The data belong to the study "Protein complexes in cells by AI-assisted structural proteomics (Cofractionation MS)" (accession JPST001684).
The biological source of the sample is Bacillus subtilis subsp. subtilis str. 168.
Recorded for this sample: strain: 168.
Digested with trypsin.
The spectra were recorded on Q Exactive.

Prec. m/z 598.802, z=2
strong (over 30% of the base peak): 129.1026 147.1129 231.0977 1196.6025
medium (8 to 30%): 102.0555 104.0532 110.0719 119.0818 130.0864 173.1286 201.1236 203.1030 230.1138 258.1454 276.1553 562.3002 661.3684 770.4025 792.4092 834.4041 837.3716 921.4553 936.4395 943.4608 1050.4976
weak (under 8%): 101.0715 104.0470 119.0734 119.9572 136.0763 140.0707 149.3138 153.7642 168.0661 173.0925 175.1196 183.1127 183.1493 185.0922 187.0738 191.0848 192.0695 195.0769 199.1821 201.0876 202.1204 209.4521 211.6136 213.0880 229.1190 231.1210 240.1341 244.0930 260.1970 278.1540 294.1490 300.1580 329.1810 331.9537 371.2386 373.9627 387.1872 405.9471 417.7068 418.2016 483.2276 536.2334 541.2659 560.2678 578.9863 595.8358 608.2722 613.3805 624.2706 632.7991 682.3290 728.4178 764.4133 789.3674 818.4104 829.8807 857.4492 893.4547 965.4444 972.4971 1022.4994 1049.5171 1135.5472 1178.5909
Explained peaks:
mz,ion
147.1129,y1
276.1553,y2
536.2334,y4
562.3002,b4
661.3684,b5
792.4092,b6
921.4553,b7
1050.4976,b8
129.1026,y1-H2O
130.0864,y1-NH3
258.1454,y2-H2O
387.1872,y3-H2O
1022.4994,y8-H2O
764.4133,a6
893.4547,a7
1196.6025,p
102.0555,imm E
104.0532,imm M
136.0763,imm Y
First choice: RLYEVMQ(+0.98)EK, probability 99%
Mods: deamidation on Q7
Calculated monoisotopic mass: 1195.5907 Da
Matched intensity: 51%
Cleavages seen: 5 of 8
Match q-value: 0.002
Organism: Bacillus subtilis
Observed mass: 1195.589 Da